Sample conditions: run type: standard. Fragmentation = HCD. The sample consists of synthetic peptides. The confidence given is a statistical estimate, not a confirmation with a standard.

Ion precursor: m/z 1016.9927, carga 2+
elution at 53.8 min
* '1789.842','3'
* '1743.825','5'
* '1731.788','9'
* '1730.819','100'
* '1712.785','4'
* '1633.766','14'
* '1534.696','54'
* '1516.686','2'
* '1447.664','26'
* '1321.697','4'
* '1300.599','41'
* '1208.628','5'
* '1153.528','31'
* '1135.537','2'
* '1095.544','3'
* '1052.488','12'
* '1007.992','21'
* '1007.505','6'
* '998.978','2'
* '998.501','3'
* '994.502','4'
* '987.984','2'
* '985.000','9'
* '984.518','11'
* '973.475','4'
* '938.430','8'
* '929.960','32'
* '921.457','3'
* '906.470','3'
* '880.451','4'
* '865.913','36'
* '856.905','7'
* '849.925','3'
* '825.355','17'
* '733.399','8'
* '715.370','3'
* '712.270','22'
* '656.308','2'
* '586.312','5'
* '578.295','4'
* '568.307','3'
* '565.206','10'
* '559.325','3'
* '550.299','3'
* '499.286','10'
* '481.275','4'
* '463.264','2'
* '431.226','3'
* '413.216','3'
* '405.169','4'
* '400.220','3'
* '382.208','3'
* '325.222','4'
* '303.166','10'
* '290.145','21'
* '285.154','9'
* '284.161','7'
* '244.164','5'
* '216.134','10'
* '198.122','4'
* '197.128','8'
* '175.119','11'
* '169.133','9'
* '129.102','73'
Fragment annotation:
| m/z | ion |
|---|---|
| 169.13 | int. PV-CO |
| 175.12 | y1 |
| 197.13 | int. PV |
| 198.12 | int. SK-H2O |
| 216.13 | int. SK |
| 284.16 | int. PVS |
| 285.15 | b3-H2O |
| 290.15 | y2 |
| 303.17 | b3 |
| 325.22 | int. KPV |
| 382.21 | b4-H2O |
| 400.22 | b4 |
| 405.17 | y3 |
| 431.23 | int. PVSF |
| 481.28 | b5-H2O |
| 499.29 | b5 |
| 565.21 | y4 |
| 568.31 | b6-H2O |
| 578.30 | int. PVSFF |
| 586.31 | b6 |
| 712.27 | y5 |
| 715.37 | b7-H2O |
| 825.36 | y6 |
| 856.91 | y14-H2O++ |
| 865.91 | y14++ |
| 880.45 | b8 |
| 929.96 | y15++ |
| 938.43 | y7 |
| 973.48 | y16++ |
| 1007.99 | precursor-H2O++ |
| 1052.49 | y8 |
| 1095.54 | b10 |
| 1153.53 | y9 |
| 1208.63 | b11 |
| 1300.60 | y10 |
| 1447.66 | y11 |
| 1516.69 | y12-H2O |
| 1534.70 | y12 |
| 1633.77 | y13 |
| 1730.82 | y14 |
| 1743.83 | b15 |
ID: SSKPVSFFTNLLFC[Carbamidomethyl]DDR [confident]
PTMs: carbamidomethylation on C14; Precursor mass error: -0.8 ppm; Matched intensity: 78%; Backbone bonds with an ion: 16 of 16; Stretches of unproven order: none